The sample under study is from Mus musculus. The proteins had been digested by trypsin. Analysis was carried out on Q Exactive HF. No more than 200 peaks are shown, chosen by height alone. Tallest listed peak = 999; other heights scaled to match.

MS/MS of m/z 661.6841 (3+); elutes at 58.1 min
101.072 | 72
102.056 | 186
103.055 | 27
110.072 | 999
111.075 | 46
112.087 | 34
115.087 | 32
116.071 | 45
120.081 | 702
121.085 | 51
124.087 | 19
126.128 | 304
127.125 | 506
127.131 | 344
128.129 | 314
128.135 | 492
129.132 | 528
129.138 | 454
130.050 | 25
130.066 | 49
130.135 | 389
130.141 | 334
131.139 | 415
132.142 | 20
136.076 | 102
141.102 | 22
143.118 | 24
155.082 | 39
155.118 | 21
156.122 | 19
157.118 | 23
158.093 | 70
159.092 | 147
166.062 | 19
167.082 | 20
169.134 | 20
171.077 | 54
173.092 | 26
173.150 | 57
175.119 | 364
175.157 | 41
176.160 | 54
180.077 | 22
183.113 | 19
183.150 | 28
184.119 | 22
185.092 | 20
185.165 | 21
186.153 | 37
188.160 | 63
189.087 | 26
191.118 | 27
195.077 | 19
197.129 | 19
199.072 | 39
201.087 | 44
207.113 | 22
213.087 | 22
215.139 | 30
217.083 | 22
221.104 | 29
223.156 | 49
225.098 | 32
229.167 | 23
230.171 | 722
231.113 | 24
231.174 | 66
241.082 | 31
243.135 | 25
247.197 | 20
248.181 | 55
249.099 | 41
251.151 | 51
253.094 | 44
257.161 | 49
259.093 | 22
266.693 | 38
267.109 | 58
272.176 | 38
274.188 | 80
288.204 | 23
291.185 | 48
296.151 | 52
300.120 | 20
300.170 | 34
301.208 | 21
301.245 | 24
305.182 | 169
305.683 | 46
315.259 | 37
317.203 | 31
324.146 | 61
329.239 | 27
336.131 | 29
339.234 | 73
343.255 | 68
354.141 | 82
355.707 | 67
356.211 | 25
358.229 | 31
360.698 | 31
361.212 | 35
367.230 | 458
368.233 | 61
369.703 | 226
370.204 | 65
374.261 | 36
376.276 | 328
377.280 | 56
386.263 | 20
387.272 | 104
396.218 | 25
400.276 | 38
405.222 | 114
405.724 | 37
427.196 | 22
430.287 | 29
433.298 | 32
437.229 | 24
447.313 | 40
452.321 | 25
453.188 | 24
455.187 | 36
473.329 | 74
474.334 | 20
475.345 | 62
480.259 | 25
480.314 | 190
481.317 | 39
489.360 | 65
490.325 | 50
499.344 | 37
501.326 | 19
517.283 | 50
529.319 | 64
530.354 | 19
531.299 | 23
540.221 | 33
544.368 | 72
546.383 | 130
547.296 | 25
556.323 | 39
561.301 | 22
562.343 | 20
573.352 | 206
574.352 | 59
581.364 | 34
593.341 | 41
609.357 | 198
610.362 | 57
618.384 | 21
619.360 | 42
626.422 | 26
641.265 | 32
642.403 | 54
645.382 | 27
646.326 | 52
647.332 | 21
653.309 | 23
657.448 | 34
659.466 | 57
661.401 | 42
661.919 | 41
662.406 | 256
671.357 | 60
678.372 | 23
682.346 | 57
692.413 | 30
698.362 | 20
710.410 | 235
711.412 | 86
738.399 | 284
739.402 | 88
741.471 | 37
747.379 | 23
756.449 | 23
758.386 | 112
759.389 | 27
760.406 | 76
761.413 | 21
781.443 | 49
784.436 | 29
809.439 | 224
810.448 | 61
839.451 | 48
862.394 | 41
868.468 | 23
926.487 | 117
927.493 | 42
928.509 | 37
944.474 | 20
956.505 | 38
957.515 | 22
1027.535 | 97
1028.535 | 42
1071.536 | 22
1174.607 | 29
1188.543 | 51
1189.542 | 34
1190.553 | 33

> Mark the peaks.
175.119 [y1 +R]; 274.188 [y2 +V]; 387.272 [y3 +L]; 573.352 [y4 +W]; 710.410 [y5 +H]; 355.707 [y5^2]; 839.451 [y6 +E]; 926.487 [y7 +S]; 1027.535 [y8 +T]; 1174.607 [y9 +F]; 367.230 [b1 +(+229.16)-H]; 184.119 [b1^2]; 480.314 [b2 +L]; 609.357 [b3 +E]; 305.182 [b3^2]; 738.399 [b4 +E]; 369.703 [b4^2]; 809.439 [b5 +A]; 405.222 [b5^2]; 956.505 [b6 +F]; 158.093 [y1-NH3]; 257.161 [y2-NH3]; 556.323 [y4-NH3]; 360.698 [b4-H2O^2]; 396.218 [b5-H2O^2]; 339.234 [a1]; 452.321 [a2]; 581.364 [a3]; 781.443 [a5]; 928.509 [a6]; 171.077 [int(TS-H2O)]; 173.092 [int(EA-CO)]; 189.087 [int(TS)]; 199.072 [int(SE-H2O)]; 201.087 [int(EA)]; 215.139 [int(LE-CO)]; 217.083 [int(SE)]; 241.082 [int(EE-H2O)]; 243.135 [int(LE)]; 249.099 [int(EH-H2O)]; 259.093 [int(EE)]; 267.109 [int(EH)]; 272.176 [int(WL-CO)]; 296.151 [int(HW-CO)]; 300.170 [int(WL)]; 324.146 [int(HW)]; 336.131 [int(SEH-H2O)]; 354.141 [int(SEH)]; 437.229 [int(HWL)]; 453.188 [int(EHW)]; 455.187 [int(TSEH)]; 540.221 [int(SEHW)]; 102.056 [immonium E]; 110.072 [immonium H]; 112.087 [immonium R-NH3]; 120.081 [immonium F]; 159.092 [immonium W]; 230.171 [intact tag]; 126.128 [reporter]; 127.125 [reporter]; 127.131 [reporter]; 128.129 [reporter]; 128.135 [reporter]; 129.132 [reporter]; 129.138 [reporter]; 130.135 [reporter]; 130.141 [reporter]; 131.139 [reporter]; 111.075 [immonium H 13C]; 121.085 [immonium F 13C]; 132.142 [reporter 13C]; 231.174 [intact tag 13C]; 305.683 [b3^2 13C]; 356.211 [y5^2 13C]; 368.233 [b1 13C]; 370.204 [b4^2 13C]; 405.724 [b5^2 13C]; 481.317 [b2 13C]; 574.352 [y4 13C]; 610.362 [b3 13C]; 711.412 [y5 13C]; 739.402 [b4 13C]; 810.448 [b5 13C]; 927.493 [y7 13C]; 957.515 [b6 13C]; 1028.535 [y8 13C]

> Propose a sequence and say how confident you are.
(+229.16)-HLEEAFTSEHWLVR, 99%
Probably mixed in: (+229.16)-ETADTDTAEQVIASFR/3 at m/z 661.67, with 480.259 [y4]; 531.299 [b3]; 593.341 [y5]; 646.326 [b4]; 692.413 [y6]